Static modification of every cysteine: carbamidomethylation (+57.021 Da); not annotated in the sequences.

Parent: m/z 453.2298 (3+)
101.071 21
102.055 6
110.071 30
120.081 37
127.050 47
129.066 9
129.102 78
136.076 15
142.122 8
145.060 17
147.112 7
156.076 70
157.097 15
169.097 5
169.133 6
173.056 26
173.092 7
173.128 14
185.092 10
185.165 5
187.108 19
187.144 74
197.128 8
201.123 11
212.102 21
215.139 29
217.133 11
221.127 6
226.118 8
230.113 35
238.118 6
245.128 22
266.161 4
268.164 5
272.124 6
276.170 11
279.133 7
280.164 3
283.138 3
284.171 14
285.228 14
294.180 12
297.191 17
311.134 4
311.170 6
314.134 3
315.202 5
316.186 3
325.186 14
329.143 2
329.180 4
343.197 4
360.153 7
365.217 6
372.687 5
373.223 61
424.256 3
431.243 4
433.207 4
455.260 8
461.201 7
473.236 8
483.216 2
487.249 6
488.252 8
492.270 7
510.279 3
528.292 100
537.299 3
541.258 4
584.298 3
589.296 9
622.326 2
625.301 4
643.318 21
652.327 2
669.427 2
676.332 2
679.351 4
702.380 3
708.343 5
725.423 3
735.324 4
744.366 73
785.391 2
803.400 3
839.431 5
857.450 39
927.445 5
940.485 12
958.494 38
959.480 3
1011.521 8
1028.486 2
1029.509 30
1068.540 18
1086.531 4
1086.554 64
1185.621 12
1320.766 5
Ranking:
1. GDVGATITDPFKH [99%]
Molecular formula: C60H92N16O20
Calculated mass: 1356.6674 Da
Cleavages seen: 11 of 12
Source protein: Destrin (Dstn, Q9R0P5)
Order not fixed by the main ion series: G1-D2
Peaks accounted for: internal-GA-CO at 101.071, imm(H) at 110.071, imm(F) at 120.081, internal-GA at 129.066, internal-VG-CO at 129.102, a2 at 145.060, y1 at 156.076, internal-VG at 157.097, b2 at 173.056, internal-AT at 173.092, internal-TI-CO at 187.144, internal-TI-H2O at 197.128, internal-GAT-H2O at 212.102, internal-TI at 215.139, internal-PF-CO at 217.133, internal-GAT at 230.113, internal-PF at 245.128, y2-H2O at 266.161, b3 at 272.124, internal-FK at 276.170, y2 at 284.171, b4-H2O at 311.134, internal-TDP at 314.134, internal-TIT at 316.186, b4 at 329.143, internal-VGAT at 329.180, internal-GATI at 343.197, internal-DPF at 360.153, y6^2+ at 372.687, internal-PFK at 373.223, y3 at 431.243, internal-TDPF at 461.201, b6-H2O at 483.216, internal-DPFK at 488.252, y4-H2O at 510.279, y4 at 528.292, y5-H2O at 625.301, y5 at 643.318, y6 at 744.366, y7-H2O at 839.431, y7 at 857.450, b10 at 927.445, y8-H2O at 940.485, y8 at 958.494, y9-H2O at 1011.521, y10-H2O at 1068.540, y10 at 1086.554, y11 at 1185.621

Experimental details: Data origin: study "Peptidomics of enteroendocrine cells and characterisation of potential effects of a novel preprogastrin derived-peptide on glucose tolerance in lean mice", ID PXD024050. The sample is from Mus musculus. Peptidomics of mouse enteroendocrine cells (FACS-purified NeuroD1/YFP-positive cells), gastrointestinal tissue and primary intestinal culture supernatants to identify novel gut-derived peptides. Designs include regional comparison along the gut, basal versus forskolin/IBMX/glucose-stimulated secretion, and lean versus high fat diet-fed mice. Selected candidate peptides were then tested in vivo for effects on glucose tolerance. The peptides under study were measured in the absence of a protease digestion step. These spectra were measured on Q Exactive.